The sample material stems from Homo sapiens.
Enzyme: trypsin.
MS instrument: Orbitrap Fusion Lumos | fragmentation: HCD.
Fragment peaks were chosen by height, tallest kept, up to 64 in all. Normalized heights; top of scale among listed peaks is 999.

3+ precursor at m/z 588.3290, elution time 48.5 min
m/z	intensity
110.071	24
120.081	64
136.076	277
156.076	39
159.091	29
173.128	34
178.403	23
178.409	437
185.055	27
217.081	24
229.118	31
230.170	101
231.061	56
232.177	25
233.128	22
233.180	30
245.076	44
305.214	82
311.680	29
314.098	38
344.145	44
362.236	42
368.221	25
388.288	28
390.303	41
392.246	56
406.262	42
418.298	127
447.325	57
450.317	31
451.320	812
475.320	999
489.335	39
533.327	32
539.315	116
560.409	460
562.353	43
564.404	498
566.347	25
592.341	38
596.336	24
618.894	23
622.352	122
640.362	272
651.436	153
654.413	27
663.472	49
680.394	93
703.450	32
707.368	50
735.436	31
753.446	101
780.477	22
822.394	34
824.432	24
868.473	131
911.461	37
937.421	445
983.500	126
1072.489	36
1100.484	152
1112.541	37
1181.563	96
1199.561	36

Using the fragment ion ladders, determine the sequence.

The uncharged mass of the precursor at m/z 588.3290 (3+) is 1761.965 Da.

The y-ion series, read from the C-terminus, with a start of 19.018 (water plus a proton):
y1 451.320: +432.302 = K(+304.21)
y2 564.404: +113.084 = L/I
y3 651.436: +87.032 = S
y4 780.477: +129.041 = E
From: last y ion; to: whole peptide (MH+); difference: 982.50 = a gap of unknown composition

The b ions, taken from the N-terminus, build up from a proton (1.007):
b1 392.246: +391.239 = S with the terminal +304.21
b2 539.315: +147.069 = F
b3 640.362: +101.047 = T
b4 753.446: +113.084 = L/I
b5 868.473: +115.027 = D
b6 983.500: +115.027 = D
b7 1112.541: +129.041 = E
Difference between MH+ less water and the last b ion: 632.42 = a gap of unknown composition

The sequence assigned to this spectrum is (+304.21)-SFTLDDESLK(+304.21), and its computed mass is 1761.965 Da. Note that the steps do not separate L from I.

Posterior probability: 0.99
What each peak is: 120.081 -> imm F | 305.214 -> intact tag | 344.145 -> internal LDD | 392.246 -> b1 | 451.320 -> y1 | 539.315 -> b2 | 564.404 -> y2 | 622.352 -> b3-H2O | 640.362 -> b3 | 651.436 -> y3 | 735.436 -> b4-H2O | 753.446 -> b4 | 780.477 -> y4 | 868.473 -> b5 | 983.500 -> b6 | 1112.541 -> b7 | 1181.563 -> b8-H2O